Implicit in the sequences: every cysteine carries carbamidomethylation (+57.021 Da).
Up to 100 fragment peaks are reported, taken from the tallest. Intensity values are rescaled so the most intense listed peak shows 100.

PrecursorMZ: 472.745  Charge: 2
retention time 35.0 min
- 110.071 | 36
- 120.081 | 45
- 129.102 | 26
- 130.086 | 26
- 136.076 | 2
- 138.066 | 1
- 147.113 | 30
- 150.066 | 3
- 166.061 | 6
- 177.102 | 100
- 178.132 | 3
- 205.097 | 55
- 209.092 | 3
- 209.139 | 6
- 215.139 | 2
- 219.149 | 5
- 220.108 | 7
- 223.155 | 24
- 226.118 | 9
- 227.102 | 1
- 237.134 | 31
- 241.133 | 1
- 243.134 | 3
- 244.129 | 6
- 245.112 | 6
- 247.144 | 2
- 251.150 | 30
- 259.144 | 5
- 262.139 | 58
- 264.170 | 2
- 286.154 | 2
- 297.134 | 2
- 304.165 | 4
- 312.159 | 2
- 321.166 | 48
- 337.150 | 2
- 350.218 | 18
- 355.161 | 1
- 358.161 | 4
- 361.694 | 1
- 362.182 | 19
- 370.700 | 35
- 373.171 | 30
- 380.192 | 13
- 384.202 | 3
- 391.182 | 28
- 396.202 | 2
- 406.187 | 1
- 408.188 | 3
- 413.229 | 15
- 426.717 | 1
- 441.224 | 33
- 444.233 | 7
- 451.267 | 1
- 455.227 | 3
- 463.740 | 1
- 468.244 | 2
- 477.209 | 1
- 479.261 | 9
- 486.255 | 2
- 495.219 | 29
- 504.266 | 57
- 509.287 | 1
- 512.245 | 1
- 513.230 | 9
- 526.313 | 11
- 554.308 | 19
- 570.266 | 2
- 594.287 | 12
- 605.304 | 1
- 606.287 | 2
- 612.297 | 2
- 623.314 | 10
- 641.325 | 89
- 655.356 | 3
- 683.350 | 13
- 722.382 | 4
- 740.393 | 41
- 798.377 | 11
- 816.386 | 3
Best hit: GFVHIEDK - 99%
Chemical formula: C43H65N11O13 | Theoretical neutral mass: 943.4763 Da | Backbone bonds with an ion: 7 of 7
Explained peaks:
* 110.071 = immonium H
* 120.081 = immonium F
* 129.102 = y1-H2O
* 130.086 = y1-NH3
* 147.113 = y1
* 177.102 = a2
* 205.097 = b2
* 209.139 = int VH-CO
* 215.139 = int IE-CO
* 219.149 = int FV-CO
* 223.155 = int HI-CO
* 237.134 = int VH
* 243.134 = int IE
* 244.129 = y2-H2O
* 245.112 = y2-NH3
* 247.144 = int FV
* 251.150 = int HI
* 262.139 = y2
* 286.154 = b3-H2O
* 304.165 = b3
* 312.159 = y5-H2O++
* 321.166 = y5++
* 350.218 = int VHI
* 358.161 = int IED
* 361.694 = y6-H2O++
* 362.182 = int HIE-H2O
* 370.700 = y6++
* 373.171 = y3-H2O
* 380.192 = int HIE
* 384.202 = int FVH
* 391.182 = y3
* 413.229 = a4
* 441.224 = b4
* 444.233 = y7++
* 463.740 = precursor-H2O++
* 479.261 = int VHIE
* 486.255 = y4-H2O
* 495.219 = int HIED
* 504.266 = y4
* 526.313 = a5
* 554.308 = b5
* 623.314 = y5-H2O
* 641.325 = y5
* 655.356 = a6
* 683.350 = b6
* 722.382 = y6-H2O
* 740.393 = y6
* 798.377 = b7

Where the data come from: The sample analysed here came from Homo sapiens. Fragmentation was carried out by HCD.